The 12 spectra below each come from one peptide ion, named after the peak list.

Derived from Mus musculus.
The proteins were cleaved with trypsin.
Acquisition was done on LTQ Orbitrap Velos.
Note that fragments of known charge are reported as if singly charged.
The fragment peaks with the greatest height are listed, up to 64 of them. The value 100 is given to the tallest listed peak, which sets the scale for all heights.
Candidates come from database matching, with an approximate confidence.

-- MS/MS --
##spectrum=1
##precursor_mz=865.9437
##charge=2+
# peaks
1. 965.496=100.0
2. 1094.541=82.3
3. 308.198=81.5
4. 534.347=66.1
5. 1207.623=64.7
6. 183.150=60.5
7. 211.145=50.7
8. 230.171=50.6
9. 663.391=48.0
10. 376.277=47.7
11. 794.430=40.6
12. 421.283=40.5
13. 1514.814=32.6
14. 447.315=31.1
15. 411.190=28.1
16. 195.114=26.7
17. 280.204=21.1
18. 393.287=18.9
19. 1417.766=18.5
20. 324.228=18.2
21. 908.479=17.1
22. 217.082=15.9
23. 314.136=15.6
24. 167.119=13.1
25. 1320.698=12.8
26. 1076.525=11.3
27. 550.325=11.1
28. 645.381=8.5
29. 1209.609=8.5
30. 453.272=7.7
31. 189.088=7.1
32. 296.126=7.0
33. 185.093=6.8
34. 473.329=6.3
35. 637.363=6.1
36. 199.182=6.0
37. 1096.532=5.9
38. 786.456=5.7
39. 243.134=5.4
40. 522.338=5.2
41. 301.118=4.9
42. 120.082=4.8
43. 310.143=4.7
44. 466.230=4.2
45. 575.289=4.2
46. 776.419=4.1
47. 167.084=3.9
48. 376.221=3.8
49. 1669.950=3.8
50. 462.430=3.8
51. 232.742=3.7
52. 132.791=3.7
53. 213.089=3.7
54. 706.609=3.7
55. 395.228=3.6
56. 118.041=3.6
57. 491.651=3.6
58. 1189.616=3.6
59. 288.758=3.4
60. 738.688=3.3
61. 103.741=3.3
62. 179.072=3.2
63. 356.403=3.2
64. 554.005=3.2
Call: TDPPIIEGNMESAK(tmt) (near certain)
Chemical formula: C71[13C]4H124N17[15N]O26S
Calculated monoisotopic mass: 1729.8759 Da
Explained intensity: 88%
Taxon: Mus musculus
Precursor neutral mass: 1729.873 Da
Order not fixed by the main ion series: T1-D2
Explained peaks: 167.119 PP-28 internal, 183.150 PI-28 internal, 185.093 DP-28 internal, 189.088 a2, 195.114 PP internal, 211.145 PI internal, 213.089 DP internal, 217.082 b2, 230.171 tag ion, 243.134 IE internal, 296.126 b3-18, 301.118 EGN internal, 308.198 PPI internal, 310.143 DPP internal, 314.136 b3, 324.228 PII internal, 376.277 y1, 411.190 b4, 421.283 PPII internal, 447.315 y2, 453.272 PIIE internal, 534.347 y3, 550.325 PPIIE internal, 637.363 b6, 645.381 y4-18, 663.391 y4, 776.419 y5-18, 794.430 y5, 908.479 y6, 965.496 y7, 1076.525 y8-18, 1094.541 y8, 1189.616 y9-18, 1207.623 y9, 1320.698 y10, 1417.766 y11, 1514.814 y12

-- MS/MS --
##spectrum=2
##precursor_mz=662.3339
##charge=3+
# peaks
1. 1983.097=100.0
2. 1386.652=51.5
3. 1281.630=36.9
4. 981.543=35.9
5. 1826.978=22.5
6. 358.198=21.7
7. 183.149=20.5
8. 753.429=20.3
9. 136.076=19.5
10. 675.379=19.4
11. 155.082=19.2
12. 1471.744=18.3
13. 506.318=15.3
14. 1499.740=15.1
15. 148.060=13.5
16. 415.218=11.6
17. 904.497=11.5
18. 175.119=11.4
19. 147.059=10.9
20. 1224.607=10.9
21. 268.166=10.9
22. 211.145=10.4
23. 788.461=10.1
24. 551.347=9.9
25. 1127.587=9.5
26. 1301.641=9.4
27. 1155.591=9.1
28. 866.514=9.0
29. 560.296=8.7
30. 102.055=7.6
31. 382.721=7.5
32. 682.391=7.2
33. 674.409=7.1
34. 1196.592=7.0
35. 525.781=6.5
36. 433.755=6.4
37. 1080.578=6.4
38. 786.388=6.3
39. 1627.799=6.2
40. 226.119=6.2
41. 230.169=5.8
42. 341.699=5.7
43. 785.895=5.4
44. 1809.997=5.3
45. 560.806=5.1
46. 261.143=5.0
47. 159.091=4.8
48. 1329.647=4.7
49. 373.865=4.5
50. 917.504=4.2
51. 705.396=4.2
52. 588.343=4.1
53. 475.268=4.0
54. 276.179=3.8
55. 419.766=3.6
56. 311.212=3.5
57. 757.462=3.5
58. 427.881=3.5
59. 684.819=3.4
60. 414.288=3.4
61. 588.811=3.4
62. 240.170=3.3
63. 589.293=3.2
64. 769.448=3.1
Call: (tmt)-AIHMALDC(pam)C(pam)GIAGPLE (near certain)
Chemical formula: C82[13C]4H142N21[15N]O25S3
Calculated monoisotopic mass: 1983.9783 Da
Explained intensity: 42%
Taxon: Mus musculus
Precursor neutral mass: 1983.980 Da
Order not fixed by the main ion series: A1-I2
Explained peaks: 102.055 imm(E), 148.060 y1, 226.119 AGP internal, 230.169 tag ion, 261.143 y2, 268.166 GPL internal, 276.179 b3^2, 341.699 b4^2, 358.198 y3, 414.288 b2, 415.218 y4, 433.755 b6^2, 551.347 b3, 682.391 b4, 684.819 b10-18^2, 753.429 b5, 785.895 b12^2, 866.514 b6, 981.543 b7, 1127.587 a8, 1155.591 b8, 1301.641 a9, 1329.647 b9, 1386.652 b10, 1471.744 a11, 1499.740 b11, 1627.799 b13

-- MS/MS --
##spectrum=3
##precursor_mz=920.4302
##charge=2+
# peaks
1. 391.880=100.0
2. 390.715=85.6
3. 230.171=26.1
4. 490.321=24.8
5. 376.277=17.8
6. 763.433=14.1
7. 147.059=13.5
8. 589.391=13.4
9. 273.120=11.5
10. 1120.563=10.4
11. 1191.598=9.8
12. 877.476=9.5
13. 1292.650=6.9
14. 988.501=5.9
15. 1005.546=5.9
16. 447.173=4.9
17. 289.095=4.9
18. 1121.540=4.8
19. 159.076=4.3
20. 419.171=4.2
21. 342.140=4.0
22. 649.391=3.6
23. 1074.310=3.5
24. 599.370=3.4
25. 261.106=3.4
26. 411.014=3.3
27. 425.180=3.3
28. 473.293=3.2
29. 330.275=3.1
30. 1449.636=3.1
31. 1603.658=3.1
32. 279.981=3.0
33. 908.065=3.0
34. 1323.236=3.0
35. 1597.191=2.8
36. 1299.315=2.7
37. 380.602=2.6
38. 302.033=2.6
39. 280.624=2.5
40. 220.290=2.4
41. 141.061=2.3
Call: TGNC(pam)TTADQNC(pam)VNK(tmt) (near certain)
Chemical formula: C69[13C]4H123N22[15N]O28S2
Calculated monoisotopic mass: 1838.8454 Da
Explained intensity: 39%
Taxon: Mus musculus
Precursor neutral mass: 1838.846 Da
Order not fixed by the main ion series: T1-G2
Explained peaks: 159.076 b2, 230.171 tag ion, 273.120 b3, 376.277 y1, 419.171 a4, 447.173 b4, 473.293 y2-17, 490.321 y2, 589.391 y3, 763.433 y4, 877.476 y5, 988.501 y6-17, 1005.546 y6, 1120.563 y7, 1191.598 y8, 1292.650 y9

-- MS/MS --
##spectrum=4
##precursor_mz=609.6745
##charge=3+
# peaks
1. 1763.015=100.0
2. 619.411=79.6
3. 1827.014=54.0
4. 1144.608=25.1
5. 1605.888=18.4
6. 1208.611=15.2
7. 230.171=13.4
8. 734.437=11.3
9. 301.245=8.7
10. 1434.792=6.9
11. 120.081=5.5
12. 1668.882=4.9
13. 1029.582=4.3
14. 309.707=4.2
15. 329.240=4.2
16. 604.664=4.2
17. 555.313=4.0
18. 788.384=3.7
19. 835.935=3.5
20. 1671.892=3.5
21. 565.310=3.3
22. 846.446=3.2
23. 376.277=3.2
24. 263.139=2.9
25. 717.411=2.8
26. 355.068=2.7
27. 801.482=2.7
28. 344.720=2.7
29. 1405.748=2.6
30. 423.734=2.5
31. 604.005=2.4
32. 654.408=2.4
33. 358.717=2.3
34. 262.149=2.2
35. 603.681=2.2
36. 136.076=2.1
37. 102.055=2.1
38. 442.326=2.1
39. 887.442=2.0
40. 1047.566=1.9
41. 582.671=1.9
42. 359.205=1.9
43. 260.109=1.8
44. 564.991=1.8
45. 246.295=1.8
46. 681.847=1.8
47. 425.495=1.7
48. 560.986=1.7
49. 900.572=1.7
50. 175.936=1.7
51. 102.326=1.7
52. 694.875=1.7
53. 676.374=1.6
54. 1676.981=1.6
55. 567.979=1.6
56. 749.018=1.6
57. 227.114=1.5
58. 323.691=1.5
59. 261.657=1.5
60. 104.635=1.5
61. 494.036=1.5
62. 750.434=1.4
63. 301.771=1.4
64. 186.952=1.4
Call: (tmt)-VLM(ox)EFVEN(deam)SRK(tmt) (near certain)
Chemical formula: C75[13C]8H137N17[15N]2O24S
Calculated monoisotopic mass: 1826.0014 Da
Explained intensity: 55%
Taxon: Mus musculus
Precursor neutral mass: 1826.002 Da
Order not fixed by the main ion series: M3-E4, F5-E7, S9-R10
Explained peaks: 102.055 imm(E), 120.081 imm(F), 230.171 tag ion, 301.245 a1, 329.240 b1, 358.717 y4-18^2, 359.205 y4-17^2, 376.277 y1, 423.734 y5-17^2, 442.326 b2, 555.313 y7^2, 604.005 parent-17^3, 619.411 y3, 654.408 b4-64, 717.411 y4-17, 734.437 y4, 1029.582 b7-64, 1144.608 b8-64, 1208.611 b8, 1434.792 y10-64, 1827.014 parent

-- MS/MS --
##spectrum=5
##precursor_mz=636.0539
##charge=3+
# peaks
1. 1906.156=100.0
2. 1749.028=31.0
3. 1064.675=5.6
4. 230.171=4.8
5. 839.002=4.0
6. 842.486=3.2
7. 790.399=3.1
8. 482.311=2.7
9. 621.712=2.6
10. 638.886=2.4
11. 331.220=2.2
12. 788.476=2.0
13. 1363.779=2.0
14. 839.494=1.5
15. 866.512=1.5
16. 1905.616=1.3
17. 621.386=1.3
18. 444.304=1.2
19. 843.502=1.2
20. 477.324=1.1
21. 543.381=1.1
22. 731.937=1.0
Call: (tmt)-TLVSPN(deam)K(tmt)TETK(tmt) (very likely)
Chemical formula: C76[13C]12H151N16[15N]3O26
Calculated monoisotopic mass: 1905.1391 Da
Explained intensity: 72%
Taxon: Mus musculus
Precursor neutral mass: 1905.140 Da
Order not fixed by the main ion series: P5-N6, K7-E9, T10-K11
Explained peaks: 230.171 tag ion, 331.220 b1, 444.304 b2, 477.324 y2, 543.381 b3, 638.886 y7^2, 731.937 y9^2, 788.476 y10^2, 842.486 b6, 1064.675 y5, 1363.779 y8, 1906.156 parent

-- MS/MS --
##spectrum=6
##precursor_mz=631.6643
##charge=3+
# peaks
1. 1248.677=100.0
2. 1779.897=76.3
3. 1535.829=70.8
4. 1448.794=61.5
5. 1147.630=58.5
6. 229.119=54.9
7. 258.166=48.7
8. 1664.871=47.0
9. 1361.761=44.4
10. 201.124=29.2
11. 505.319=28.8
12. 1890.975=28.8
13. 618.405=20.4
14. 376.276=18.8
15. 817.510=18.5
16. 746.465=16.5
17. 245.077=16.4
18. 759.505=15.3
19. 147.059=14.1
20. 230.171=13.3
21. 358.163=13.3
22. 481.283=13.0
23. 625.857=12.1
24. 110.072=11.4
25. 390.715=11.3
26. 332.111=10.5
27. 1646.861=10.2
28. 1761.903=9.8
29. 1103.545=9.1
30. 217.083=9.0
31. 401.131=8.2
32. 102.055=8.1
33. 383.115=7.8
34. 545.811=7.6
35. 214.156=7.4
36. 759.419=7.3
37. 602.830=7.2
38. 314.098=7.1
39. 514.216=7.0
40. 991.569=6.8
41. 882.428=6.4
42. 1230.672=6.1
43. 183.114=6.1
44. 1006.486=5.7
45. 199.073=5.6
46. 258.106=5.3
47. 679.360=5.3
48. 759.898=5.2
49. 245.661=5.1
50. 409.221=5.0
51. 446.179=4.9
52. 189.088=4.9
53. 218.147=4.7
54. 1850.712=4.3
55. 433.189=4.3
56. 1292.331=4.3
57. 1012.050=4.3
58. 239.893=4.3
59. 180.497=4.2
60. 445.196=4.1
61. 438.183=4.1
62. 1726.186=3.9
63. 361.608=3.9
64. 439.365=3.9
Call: IDESSLTGESDQVRK(tmt) (near certain)
Chemical formula: C75[13C]4H134N21[15N]O31
Calculated monoisotopic mass: 1891.9690 Da
Explained intensity: 67%
Taxon: Mus musculus
Precursor neutral mass: 1891.971 Da
Order not fixed by the main ion series: S10-D11, Q12-R14
Explained peaks: 102.055 imm(E), 189.088 ES-28 internal, 199.073 ES-18 internal, 201.124 a2, 217.083 ES internal, 229.119 b2, 230.171 tag ion, 245.077 DE internal, 314.098 DES-18 internal, 332.111 DES internal, 358.163 b3, 376.276 y1, 445.196 b4, 481.283 y6^2, 514.216 b5-18, 545.811 y7^2, 759.419 y12-18^2, 759.505 y4, 759.898 y12-17^2, 1147.630 y8, 1230.672 y9-18, 1248.677 y9, 1361.761 y10, 1448.794 y11, 1535.829 y12, 1646.861 y13-18, 1664.871 y13, 1779.897 y14

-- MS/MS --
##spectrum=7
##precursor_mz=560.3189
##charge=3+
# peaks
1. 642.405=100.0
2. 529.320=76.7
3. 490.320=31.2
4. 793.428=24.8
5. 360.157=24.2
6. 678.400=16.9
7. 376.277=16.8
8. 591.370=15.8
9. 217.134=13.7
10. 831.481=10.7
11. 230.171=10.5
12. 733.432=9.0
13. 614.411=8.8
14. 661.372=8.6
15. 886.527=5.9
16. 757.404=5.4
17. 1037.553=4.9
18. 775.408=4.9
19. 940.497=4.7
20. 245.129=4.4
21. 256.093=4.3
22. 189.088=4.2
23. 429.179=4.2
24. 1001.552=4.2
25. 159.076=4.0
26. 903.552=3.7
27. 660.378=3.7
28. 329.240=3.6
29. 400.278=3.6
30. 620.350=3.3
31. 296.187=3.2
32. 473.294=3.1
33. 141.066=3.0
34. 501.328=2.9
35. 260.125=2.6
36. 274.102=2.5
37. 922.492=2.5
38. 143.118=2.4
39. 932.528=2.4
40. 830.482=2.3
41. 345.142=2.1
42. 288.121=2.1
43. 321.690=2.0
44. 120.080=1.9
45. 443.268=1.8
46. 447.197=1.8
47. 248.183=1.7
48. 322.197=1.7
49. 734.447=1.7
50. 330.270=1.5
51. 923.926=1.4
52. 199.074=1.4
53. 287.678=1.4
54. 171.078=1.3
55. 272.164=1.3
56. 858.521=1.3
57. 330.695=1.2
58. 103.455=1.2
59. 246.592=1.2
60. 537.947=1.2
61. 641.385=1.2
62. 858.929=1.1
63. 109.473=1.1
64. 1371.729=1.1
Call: (tmt)-VAEIPFN(deam)STNK(tmt) (near certain)
Chemical formula: C70[13C]8H125N15[15N]2O23
Calculated monoisotopic mass: 1677.9343 Da
Explained intensity: 80%
Precursor neutral mass: 1677.935 Da
Order not fixed by the main ion series: none
Explained peaks: 120.080 imm(F), 171.078 ST-18 internal, 189.088 ST internal, 217.134 PF-28 internal, 230.171 tag ion, 245.129 PF internal, 287.678 y3-17^2, 296.187 y3^2, 329.240 b1, 330.695 y4-18^2, 360.157 PFN(deam) internal, 376.277 y1, 400.278 b2, 473.294 y2-17, 490.320 y2, 501.328 a3, 529.320 b3, 591.370 y3, 614.411 a4, 642.405 b4, 661.372 y4-17, 678.400 y4, 793.428 y5, 886.527 b6, 922.492 y6-18, 940.497 y6, 1001.552 b7, 1037.553 y7

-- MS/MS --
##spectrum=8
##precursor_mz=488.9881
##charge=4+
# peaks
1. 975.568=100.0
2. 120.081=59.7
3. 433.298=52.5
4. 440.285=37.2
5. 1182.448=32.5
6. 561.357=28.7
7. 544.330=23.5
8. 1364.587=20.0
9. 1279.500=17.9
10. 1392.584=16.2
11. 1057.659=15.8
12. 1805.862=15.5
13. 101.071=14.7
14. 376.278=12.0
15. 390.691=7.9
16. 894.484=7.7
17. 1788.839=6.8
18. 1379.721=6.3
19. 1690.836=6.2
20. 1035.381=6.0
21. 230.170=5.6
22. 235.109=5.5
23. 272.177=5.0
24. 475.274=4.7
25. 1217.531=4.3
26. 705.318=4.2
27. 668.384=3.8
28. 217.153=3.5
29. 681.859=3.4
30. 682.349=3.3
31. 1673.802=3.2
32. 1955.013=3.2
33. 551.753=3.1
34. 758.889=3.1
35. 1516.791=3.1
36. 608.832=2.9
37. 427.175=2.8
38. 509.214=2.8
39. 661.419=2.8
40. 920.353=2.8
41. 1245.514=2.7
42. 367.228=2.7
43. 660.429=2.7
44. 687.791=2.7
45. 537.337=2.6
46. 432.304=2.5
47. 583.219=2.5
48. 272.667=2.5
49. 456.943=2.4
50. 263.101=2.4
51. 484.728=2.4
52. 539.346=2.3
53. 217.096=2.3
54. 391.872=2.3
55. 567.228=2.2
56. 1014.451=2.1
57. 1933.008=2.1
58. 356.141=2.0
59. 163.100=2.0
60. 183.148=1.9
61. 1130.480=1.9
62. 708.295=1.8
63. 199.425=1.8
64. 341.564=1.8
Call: FDC(pam)HYC(pam)RDPLQGK(tmt) (near certain)
Chemical formula: C82[13C]4H130N23[15N]O24S2
Calculated monoisotopic mass: 1951.9236 Da
Explained intensity: 58%
Taxon: Mus musculus
Precursor neutral mass: 1951.923 Da
Order not fixed by the main ion series: C6-D8
Explained peaks: 101.071 imm(Q), 120.081 imm(F), 217.153 y2^2, 230.170 tag ion, 235.109 a2, 263.101 b2, 272.667 y3-17^2, 376.278 y1, 427.175 b9^3, 433.298 y2, 484.728 parent-17^4, 544.330 y3-17, 561.357 y3, 583.219 b8-17^2, 608.832 y8^2, 681.859 y9-17^2, 687.791 b10-18^2, 1182.448 b8, 1279.500 b9, 1364.587 a10, 1379.721 y9, 1392.584 b10, 1516.791 y10, 1673.802 y11-17, 1690.836 y11, 1788.839 y12-17, 1805.862 y12

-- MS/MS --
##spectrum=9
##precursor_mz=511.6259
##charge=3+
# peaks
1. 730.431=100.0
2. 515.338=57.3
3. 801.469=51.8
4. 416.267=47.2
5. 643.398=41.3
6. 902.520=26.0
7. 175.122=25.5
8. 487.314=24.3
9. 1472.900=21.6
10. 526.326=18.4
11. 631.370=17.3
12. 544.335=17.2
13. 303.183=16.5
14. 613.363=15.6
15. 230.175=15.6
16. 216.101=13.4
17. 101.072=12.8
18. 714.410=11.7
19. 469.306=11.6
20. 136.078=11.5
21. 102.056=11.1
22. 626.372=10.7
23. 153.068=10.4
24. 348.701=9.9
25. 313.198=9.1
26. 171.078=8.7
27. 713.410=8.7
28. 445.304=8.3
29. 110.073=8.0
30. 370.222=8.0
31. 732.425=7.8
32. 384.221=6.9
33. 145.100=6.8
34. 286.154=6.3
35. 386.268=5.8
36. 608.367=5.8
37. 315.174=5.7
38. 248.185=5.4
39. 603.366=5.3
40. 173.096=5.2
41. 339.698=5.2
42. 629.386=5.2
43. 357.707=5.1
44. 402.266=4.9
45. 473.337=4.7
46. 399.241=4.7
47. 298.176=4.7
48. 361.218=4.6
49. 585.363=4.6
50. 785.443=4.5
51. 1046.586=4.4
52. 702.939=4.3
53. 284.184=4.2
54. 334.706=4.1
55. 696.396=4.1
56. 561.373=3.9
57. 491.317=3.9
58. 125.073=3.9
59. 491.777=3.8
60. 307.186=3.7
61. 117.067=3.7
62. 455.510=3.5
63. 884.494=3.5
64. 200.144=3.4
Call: EK(tmt)GSTASQVLQR (near certain)
Chemical formula: C61[13C]4H114N19[15N]O22
Calculated monoisotopic mass: 1531.8521 Da
Explained intensity: 74%
Taxon: Mus musculus
Precursor neutral mass: 1531.856 Da
Order not fixed by the main ion series: E1-K2
Explained peaks: 101.072 imm(Q), 102.056 a1, 145.100 TA-28 internal, 173.096 TA internal, 175.122 y1, 216.101 SQ internal, 230.175 tag ion, 286.154 y2-17, 303.183 y2, 307.186 b4-18^2, 357.707 b5-18^2, 399.241 y3-17, 416.267 y3, 469.306 b2-18, 487.314 b2, 515.338 y4, 526.326 b3-18, 544.335 b3, 613.363 b4-18, 626.372 y5-17, 631.370 b4, 643.398 y5, 713.410 y6-17, 714.410 b5-18, 730.431 y6, 732.425 b5, 785.443 b6-18, 801.469 y7, 902.520 y8

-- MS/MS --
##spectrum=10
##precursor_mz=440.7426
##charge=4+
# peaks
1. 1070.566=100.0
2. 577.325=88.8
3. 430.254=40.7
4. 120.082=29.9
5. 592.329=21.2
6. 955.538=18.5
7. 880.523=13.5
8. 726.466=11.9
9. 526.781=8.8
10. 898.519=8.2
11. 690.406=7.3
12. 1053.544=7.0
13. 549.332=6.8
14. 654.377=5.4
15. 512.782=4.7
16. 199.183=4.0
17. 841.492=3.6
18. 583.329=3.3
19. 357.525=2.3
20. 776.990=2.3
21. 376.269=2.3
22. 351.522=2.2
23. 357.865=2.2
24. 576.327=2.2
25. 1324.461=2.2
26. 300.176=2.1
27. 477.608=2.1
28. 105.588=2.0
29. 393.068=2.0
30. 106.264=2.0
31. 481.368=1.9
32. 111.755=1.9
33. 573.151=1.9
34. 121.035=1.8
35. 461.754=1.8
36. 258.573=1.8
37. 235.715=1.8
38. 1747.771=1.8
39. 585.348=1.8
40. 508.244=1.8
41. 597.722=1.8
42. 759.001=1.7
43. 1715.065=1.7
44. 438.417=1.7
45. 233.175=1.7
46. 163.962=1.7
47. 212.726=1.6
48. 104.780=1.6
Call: (tmt)-EAFLN(deam)GGDGHK(tmt)R (very likely)
Chemical formula: C71[13C]8H124N20[15N]2O23
Calculated monoisotopic mass: 1758.9419 Da
Explained intensity: 82%
Taxon: Mus musculus
Precursor neutral mass: 1758.941 Da
Order not fixed by the main ion series: E1-A2, G9-R12
Explained peaks: 120.082 imm(F), 300.176 y6^3, 357.525 y8^3, 430.254 b2, 526.781 y8-18^2, 549.332 a3, 577.325 b3, 583.329 y9-18^2, 592.329 y9^2, 690.406 b4, 726.466 y4, 841.492 y5, 898.519 y6, 955.538 y7, 1053.544 y8-17, 1070.566 y8

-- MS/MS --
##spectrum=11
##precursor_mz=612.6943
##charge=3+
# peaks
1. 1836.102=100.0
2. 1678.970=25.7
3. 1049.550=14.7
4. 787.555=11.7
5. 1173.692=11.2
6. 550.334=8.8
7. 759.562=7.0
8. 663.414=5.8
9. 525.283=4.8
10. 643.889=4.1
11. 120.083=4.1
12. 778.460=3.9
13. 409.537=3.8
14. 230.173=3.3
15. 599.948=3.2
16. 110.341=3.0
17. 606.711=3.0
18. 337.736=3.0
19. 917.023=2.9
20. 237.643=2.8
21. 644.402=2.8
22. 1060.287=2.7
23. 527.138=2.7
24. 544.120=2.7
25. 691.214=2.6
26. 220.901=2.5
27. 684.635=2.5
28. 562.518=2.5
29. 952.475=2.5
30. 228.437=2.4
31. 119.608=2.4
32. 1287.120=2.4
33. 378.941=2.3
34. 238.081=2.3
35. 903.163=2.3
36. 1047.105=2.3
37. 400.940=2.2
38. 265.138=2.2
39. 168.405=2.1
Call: (tmt)-K(tmt)SLPC(pam)DIC(pam)K(tmt) (near certain)
Chemical formula: C72[13C]12H145N16[15N]3O21S2
Calculated monoisotopic mass: 1835.0617 Da
Explained intensity: 65%
Taxon: Mus musculus
Precursor neutral mass: 1835.061 Da
Order not fixed by the main ion series: K1-S2, C5-D6, C8-K9
Explained peaks: 230.173 tag ion, 337.736 b2^2, 525.283 y6^2, 550.334 y2, 643.889 b7^2, 663.414 y3, 759.562 a3, 787.555 b3, 952.475 y5, 1049.550 y6, 1173.692 b6, 1836.102 parent

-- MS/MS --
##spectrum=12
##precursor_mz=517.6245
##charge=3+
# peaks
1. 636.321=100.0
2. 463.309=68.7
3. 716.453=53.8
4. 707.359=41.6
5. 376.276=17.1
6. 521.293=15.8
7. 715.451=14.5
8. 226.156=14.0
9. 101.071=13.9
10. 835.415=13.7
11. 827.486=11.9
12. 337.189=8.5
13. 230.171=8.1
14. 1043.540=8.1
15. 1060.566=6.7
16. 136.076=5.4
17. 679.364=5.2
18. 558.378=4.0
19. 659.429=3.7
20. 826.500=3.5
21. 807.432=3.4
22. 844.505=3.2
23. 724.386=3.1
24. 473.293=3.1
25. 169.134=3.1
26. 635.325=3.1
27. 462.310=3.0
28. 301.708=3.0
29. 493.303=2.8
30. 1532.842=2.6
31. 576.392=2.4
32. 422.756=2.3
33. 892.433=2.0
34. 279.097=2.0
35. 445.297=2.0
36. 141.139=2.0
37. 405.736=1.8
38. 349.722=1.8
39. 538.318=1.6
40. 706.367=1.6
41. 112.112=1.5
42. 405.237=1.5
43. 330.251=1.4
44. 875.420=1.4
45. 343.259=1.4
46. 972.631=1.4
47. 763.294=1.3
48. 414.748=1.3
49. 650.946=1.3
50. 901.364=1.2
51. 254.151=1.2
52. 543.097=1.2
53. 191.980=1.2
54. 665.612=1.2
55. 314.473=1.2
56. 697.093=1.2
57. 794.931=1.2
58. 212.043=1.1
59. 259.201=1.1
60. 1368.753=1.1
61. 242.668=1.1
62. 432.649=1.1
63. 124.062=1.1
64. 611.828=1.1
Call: (tmt)-GAYDAQGT(-h2o)LSK(tmt) (very likely)
Chemical formula: C63[13C]8H113N15[15N]2O21
Calculated monoisotopic mass: 1549.8506 Da
Explained intensity: 78%
Precursor neutral mass: 1549.852 Da
Order not fixed by the main ion series: G1-Y3
Explained peaks: 101.071 imm(Q), 136.076 imm(Y), 230.171 tag ion, 254.151 GT(-h2o)L internal, 259.201 a1, 279.097 YD internal, 349.722 y5-18^2, 376.276 y1, 422.756 y6^2, 445.297 y2-18, 463.309 y2, 493.303 a3, 521.293 b3, 558.378 y3-18, 576.392 y3, 636.321 b4, 659.429 y4, 679.364 a5, 707.359 b5, 716.453 y5, 826.500 y6-18, 827.486 y6-17, 835.415 b6, 844.505 y6, 875.420 b7-17, 892.433 b7